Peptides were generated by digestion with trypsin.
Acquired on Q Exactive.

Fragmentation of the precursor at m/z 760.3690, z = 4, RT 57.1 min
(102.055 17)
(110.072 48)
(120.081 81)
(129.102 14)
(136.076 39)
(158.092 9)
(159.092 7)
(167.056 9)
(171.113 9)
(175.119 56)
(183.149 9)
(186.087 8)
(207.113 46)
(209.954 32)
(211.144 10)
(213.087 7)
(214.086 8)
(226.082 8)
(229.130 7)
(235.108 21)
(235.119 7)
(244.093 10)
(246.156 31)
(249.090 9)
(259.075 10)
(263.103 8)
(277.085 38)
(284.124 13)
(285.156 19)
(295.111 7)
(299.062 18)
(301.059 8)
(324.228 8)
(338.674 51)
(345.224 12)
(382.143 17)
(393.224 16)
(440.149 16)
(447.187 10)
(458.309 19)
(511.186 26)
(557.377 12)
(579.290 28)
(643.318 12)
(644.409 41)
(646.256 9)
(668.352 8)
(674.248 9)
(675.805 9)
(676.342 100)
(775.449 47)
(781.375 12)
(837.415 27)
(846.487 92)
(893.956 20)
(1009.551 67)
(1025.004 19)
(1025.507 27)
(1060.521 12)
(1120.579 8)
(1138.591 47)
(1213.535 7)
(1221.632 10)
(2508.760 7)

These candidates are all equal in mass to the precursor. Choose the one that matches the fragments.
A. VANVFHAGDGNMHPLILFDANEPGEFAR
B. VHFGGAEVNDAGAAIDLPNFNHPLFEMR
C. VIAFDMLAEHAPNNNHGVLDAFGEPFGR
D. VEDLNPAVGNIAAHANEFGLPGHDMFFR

VANVFHAGDGNMHPLILFDANEPGEFAR, choice A. b and y ion matches: 15 for A, 1 for B, 2 for C and 1 for D.

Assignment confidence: confident, 99%
Peak assignments:
102.055 → imm E
110.072 → imm H
120.081 → imm F
158.092 → y1-NH3
171.113 → b2
175.119 → y1
229.130 → y2-NH3
244.093 → internal-AGD
246.156 → y2
284.124 → internal-EPG
285.156 → b3
324.228 → internal-PLI
338.674 → y6(2+)
393.224 → y3
579.290 → y5
668.352 → b6
675.805 → b13(2+)
676.342 → y6
837.415 → b16(2+)
893.956 → b17(2+)
1025.004 → b19(2+)
1025.507 → b19(2+) iso1
1060.521 → b20(2+)
1213.535 → b12